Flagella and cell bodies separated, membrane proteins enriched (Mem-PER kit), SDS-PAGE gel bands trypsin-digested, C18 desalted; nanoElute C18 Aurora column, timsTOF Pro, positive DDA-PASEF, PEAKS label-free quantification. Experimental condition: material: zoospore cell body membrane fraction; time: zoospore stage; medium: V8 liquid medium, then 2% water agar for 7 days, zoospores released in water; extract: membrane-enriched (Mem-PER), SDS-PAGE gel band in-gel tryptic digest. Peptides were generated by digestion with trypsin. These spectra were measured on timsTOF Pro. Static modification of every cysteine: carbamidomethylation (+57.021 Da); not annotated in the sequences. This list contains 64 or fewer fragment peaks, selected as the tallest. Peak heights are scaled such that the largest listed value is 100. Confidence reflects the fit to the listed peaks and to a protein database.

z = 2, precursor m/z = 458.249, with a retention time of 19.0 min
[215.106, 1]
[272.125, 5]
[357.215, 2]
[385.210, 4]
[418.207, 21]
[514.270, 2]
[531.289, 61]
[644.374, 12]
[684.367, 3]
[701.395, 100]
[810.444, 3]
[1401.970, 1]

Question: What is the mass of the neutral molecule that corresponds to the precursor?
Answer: The value is 914.483 Da, the product of (m/z − 1.00728) and 2.

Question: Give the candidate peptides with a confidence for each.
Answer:
1) DVGIIGADR - 0.99

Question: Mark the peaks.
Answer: y4 418.207 | y5 531.289 | y6 644.374 | y7 701.395 | b2 215.106 | b3 272.125 | b4 385.210 | y5-NH3 514.270 | y7-NH3 684.367 | a4 357.215